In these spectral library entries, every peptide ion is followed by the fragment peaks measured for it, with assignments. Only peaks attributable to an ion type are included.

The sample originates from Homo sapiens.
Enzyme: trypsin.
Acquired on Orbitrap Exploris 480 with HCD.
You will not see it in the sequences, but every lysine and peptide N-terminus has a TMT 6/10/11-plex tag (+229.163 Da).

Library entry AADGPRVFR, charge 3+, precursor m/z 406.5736
<peaks>
112.088=76 imm. R-NH3
120.082=92 imm. F
155.083=29 int. GP
158.094=51 y(1)-NH3+
175.120=226 y(1)+
230.172=261 intact tag
273.215=68 a(1)+
280.671=26 y(4)-NH3++
301.210=179 b(1)+
305.163=28 y(2)-NH3+
311.185=33 int. GPR
322.190=98 y(2)+
329.198=131 y(5)-NH3++
337.711=25 y(5)++
344.252=30 a(2)+
357.709=142 y(6)-NH3++
366.222=999 y(6)++
372.247=150 b(2)+
399.231=83 b(6)++
410.255=24 int. GPRV
421.259=171 y(3)+
487.275=496 b(3)+
526.287=30 b(4)-H2O+
544.297=143 b(4)+
560.335=124 y(4)-NH3+
657.389=56 y(5)-NH3+
714.411=76 y(6)-NH3+
829.438=31 y(7)-NH3+
900.474=32 y(8)-NH3+
</peaks>
Posterior probability: 99%

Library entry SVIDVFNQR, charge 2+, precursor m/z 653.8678
<peaks>
112.087=54 imm. R-NH3
120.081=296 imm. F
158.092=53 y(1)-NH3+
175.119=285 y(1)+
230.170=459 intact tag
243.109=42 int. NQ
262.119=46 int. FN
286.151=101 y(2)-NH3+
289.207=74 a(1)+
303.177=57 y(2)+
317.202=261 b(1)+
328.187=30 int. VID
388.276=110 a(2)+
398.260=22 b(2)-H2O+
400.194=103 y(3)-NH3+
416.271=226 b(2)+
417.219=25 y(3)+
501.359=22 a(3)+
529.355=116 b(3)+
547.261=39 y(4)-NH3+
564.289=75 y(4)+
644.381=999 b(4)+
644.863=82 precursor-H2O++
645.355=62 precursor-NH3++
646.331=30 y(5)-NH3+
663.357=786 y(5)+
715.455=40 a(5)+
743.450=418 b(5)+
778.383=138 y(6)+
862.524=48 a(6)+
890.518=176 b(6)+
891.467=152 y(7)+
990.536=142 y(8)+
1004.559=90 b(7)+
</peaks>
Posterior probability: 99%

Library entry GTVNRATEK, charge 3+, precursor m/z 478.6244
<peaks>
112.088=162 imm. R-NH3
230.172=999 intact tag
244.159=96 y(2)-H2O++
287.194=92 b(1)+
360.247=145 a(2)+
376.279=665 y(1)+
379.233=426 b(5)++
388.242=647 b(2)+
414.751=140 b(6)++
459.316=150 a(3)+
465.276=113 b(7)++
472.620=211 precursor-H2O+++
474.281=117 y(6)++
487.311=730 b(3)+
505.323=439 y(2)+
529.798=192 b(8)++
574.340=145 y(8)++
601.355=365 b(4)+
606.370=882 y(3)+
659.397=89 y(4)-H2O+
677.409=684 y(4)+
740.432=396 b(5)-NH3+
811.469=188 b(6)-NH3+
930.527=127 y(6)-NH3+
</peaks>
Posterior probability: 99%

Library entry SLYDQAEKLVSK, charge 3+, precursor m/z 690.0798
<peaks>
136.075=71 imm. Y
230.170=999 intact tag
289.207=73 a(1)+
317.201=304 b(1)+
376.274=156 y(1)+
402.290=107 a(2)+
430.286=232 b(2)+
463.307=397 y(2)+
516.861=294 y(5)++
562.374=267 y(3)+
581.383=108 y(6)++
593.348=116 b(3)+
616.901=98 y(7)++
671.927=80 y(8)-H2O++
672.416=122 y(8)-NH3++
675.459=212 y(4)+
680.930=646 y(8)++
684.076=231 precursor-H2O+++
697.388=413 b(8)++
708.375=707 b(4)+
738.444=150 y(9)++
753.930=255 b(9)++
803.464=174 b(10)++
819.976=277 y(10)++
836.431=124 b(5)+
846.979=84 b(11)++
876.519=235 y(11)++
907.474=137 b(6)+
1032.714=59 y(5)+
1036.513=167 b(7)+
1232.795=49 y(7)+
</peaks>
Posterior probability: 99%

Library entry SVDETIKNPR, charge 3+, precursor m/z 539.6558
<peaks>
112.088=106 imm. R-NH3
157.110=58 y(1)-H2O+
175.120=122 y(1)+
230.172=999 intact tag
255.147=187 y(2)-NH3+
272.174=138 y(2)+
317.205=256 b(1)+
369.191=91 y(3)-NH3+
416.274=76 b(2)+
479.309=115 y(6)++
531.302=370 b(3)+
534.826=59 y(7)-H2O++
543.831=508 y(7)++
616.374=221 b(7)++
650.880=148 y(9)++
660.344=202 b(4)+
673.395=267 b(8)++
726.450=58 y(4)-NH3+
743.385=59 b(5)-H2O+
761.393=187 b(5)+
874.477=75 b(6)+
</peaks>
Posterior probability: 99%